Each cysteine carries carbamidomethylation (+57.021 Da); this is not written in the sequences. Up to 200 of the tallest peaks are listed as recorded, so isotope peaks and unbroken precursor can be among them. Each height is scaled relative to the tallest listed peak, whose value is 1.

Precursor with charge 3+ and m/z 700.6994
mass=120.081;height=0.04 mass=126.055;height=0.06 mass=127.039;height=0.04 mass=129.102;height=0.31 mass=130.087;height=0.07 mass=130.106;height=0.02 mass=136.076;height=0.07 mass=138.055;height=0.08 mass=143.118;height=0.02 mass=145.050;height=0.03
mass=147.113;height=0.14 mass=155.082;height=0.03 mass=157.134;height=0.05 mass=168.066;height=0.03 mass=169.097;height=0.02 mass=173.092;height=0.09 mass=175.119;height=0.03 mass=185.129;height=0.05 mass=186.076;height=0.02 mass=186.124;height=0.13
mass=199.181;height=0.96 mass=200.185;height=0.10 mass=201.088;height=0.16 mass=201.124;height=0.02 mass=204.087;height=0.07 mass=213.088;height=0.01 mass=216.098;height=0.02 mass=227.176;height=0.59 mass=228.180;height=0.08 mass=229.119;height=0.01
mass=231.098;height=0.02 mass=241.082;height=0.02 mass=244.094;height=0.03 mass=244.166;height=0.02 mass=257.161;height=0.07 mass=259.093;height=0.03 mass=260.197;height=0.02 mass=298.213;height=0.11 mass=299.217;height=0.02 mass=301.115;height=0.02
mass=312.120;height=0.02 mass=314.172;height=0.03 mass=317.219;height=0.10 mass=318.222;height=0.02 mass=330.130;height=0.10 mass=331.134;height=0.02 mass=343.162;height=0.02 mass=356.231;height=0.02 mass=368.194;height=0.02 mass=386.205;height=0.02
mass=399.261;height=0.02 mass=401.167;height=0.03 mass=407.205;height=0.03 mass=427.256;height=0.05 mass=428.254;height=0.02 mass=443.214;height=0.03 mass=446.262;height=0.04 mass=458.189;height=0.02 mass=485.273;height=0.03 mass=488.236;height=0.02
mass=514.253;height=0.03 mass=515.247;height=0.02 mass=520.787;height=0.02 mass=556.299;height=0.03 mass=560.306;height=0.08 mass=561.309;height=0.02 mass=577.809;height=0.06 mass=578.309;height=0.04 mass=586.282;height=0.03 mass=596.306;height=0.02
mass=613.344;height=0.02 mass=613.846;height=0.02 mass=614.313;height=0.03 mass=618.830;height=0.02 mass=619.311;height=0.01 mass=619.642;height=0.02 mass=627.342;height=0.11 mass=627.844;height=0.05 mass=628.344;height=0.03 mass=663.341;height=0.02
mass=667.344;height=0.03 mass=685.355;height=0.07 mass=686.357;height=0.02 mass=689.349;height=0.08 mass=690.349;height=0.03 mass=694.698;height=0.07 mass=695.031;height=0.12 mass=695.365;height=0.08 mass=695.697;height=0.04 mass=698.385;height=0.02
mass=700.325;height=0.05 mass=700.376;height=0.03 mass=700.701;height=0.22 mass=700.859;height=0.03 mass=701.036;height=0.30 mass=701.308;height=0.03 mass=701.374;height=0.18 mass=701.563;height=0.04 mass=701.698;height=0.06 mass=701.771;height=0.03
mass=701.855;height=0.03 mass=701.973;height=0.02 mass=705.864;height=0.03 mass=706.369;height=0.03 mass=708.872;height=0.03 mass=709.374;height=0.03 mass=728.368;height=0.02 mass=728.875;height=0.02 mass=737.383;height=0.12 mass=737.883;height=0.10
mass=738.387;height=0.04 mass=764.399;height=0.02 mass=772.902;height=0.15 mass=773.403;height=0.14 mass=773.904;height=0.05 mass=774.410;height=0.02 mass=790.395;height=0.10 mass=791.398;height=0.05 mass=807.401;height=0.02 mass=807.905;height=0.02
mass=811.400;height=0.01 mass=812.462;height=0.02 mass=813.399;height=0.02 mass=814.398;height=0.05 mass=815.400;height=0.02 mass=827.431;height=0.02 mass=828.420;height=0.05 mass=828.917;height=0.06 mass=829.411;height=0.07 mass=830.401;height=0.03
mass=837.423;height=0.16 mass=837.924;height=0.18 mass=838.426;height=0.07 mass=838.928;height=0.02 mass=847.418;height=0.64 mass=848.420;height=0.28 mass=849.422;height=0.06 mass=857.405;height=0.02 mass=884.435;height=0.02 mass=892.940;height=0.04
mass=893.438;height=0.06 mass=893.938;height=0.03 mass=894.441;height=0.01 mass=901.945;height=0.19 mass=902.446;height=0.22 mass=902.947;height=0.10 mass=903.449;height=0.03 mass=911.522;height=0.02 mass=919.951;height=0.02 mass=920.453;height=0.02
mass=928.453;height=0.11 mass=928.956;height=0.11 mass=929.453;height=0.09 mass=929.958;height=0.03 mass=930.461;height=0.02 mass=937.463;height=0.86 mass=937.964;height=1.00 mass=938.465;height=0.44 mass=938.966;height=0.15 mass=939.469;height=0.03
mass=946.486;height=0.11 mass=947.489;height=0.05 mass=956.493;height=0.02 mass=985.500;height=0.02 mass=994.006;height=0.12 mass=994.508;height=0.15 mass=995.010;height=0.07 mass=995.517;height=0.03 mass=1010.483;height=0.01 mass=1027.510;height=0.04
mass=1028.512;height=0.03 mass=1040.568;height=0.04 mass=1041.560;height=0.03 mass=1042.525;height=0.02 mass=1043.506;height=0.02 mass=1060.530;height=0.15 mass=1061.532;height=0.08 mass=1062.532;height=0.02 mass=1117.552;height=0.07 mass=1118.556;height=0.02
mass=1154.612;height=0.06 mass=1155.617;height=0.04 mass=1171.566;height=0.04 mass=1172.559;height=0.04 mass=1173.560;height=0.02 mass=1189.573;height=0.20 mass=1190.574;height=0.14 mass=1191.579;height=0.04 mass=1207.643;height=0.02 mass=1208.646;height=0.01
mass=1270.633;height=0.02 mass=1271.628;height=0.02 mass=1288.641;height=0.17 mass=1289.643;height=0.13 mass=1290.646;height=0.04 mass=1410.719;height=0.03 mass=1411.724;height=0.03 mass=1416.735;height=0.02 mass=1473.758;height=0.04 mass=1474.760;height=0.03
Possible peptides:
1. ILAEEAGKVENVGTENEGIK (99%)
PTMs: none | Elemental formula: C89H150N24O34 | Share of listed intensity explained: 86% | Cleavages seen: 19 of 19 | Source protein: Putative cuticle protein (BmorCPR41, C0H6N3) | Location: 185-204
Ions assigned: 129.102 y1-H2O; 130.087 y1-NH3; 130.106 y1-H2O iso1; 147.113 y1; 157.134 int. LA-CO; 173.092 int. AE-CO; 185.129 int. LA; 186.124 int. GK; 199.181 a2; 200.185 a2 iso1; 201.088 int. AE; 201.124 int. VE-CO; 213.088 int. TE-H2O; 216.098 int. EN-CO; 227.176 b2; 228.180 b2 iso1; 229.119 int. VE; 231.098 int. TE; 241.082 int. EE-H2O; 244.094 int. EN; 257.161 int. AGK; 259.093 int. EE; 260.197 y2; 298.213 b3; 299.217 b3 iso1; 301.115 int. NEG; 312.120 int. AEE-H2O; 314.172 int. LAE; 317.219 y3; 318.222 y3 iso1; 330.130 int. AEE; 331.134 int. AEE iso1; 343.162 int. VEN; 356.231 int. AGKV; 386.205 int. EAGK; 399.261 a4; 401.167 int. AEEA; 427.256 b4; 428.254 y4-H2O; 443.214 int. LAEE; 446.262 y4; 520.787 b10++; 556.299 b5; 560.306 y5; 561.309 y5 iso1; 577.809 b11++; 578.309 b11++ iso1; 586.282 y11-H2O++; 618.830 b12-NH3++; 627.342 b6; 628.344 b6 iso1; 689.349 y6; 690.349 y6 iso1; 694.698 p-H2O+++; 695.031 p-NH3+++; 695.365 p-NH3+++ iso1; 695.697 p-NH3+++ iso2; 700.701 p+++; 701.036 p+++ iso1; 701.374 p+++ iso2; 708.872 y13++; 709.374 y13++ iso1; 737.383 y14++; 737.883 y14++ iso1; 738.387 y14++ iso2; 772.902 y15++; 773.403 y15++ iso1; 773.904 y15++ iso2; 774.410 y15++ iso3; 790.395 y7; 791.398 y7 iso1; 828.420 y16-H2O++; 828.917 y16-NH3++; 829.411 y8-H2O; 837.423 y16++; 837.924 y16++ iso1; 838.426 y16++ iso2; 838.928 y16++ iso3; 847.418 y8; 848.420 y8 iso1; 849.422 y8 iso2; 892.940 y17-H2O++; 893.438 y17-NH3++; 893.938 y17-NH3++ iso1; 894.441 y17-NH3++ iso2; 901.945 y17++; 902.446 y17++ iso1; 902.947 y17++ iso2; 903.449 y17++ iso3; 911.522 b9; 928.453 y18-H2O++; 928.956 y18-H2O++ iso1; 929.453 y18-H2O++ iso2; 929.958 y18-H2O++ iso3; 937.463 y18++; 937.964 y18++ iso1; 938.465 y18++ iso2; 938.966 y18++ iso3; 946.486 y9; 947.489 y9 iso1; 985.500 y19-NH3++; 994.006 y19++; 994.508 y19++ iso1; 995.010 y19++ iso2; 995.517 y19++ iso3; 1040.568 b10; 1042.525 y10-H2O; 1043.506 y10-NH3; 1060.530 y10; 1061.532 y10 iso1; 1062.532 y10 iso2; 1154.612 b11; 1155.617 b11 iso1; 1171.566 y11-H2O; 1172.559 y11-H2O iso1; 1173.560 y11-H2O iso2; 1189.573 y11; 1190.574 y11 iso1; 1191.579 y11 iso2; 1270.633 y12-H2O; 1271.628 y12-H2O iso1; 1288.641 y12; 1289.643 y12 iso1; 1290.646 y12 iso2; 1416.735 y13; 1473.758 y14; 1474.760 y14 iso1

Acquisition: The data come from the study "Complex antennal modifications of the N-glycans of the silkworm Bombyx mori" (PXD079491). The sample was sourced from Bombyx mori. Experimental condition: extract: HILIC glycopeptide enrichment, trypsin in-solution digest. The protein sample was treated with trypsin for digestion. Mass spectrometer Q Exactive HF, fragmentation HCD.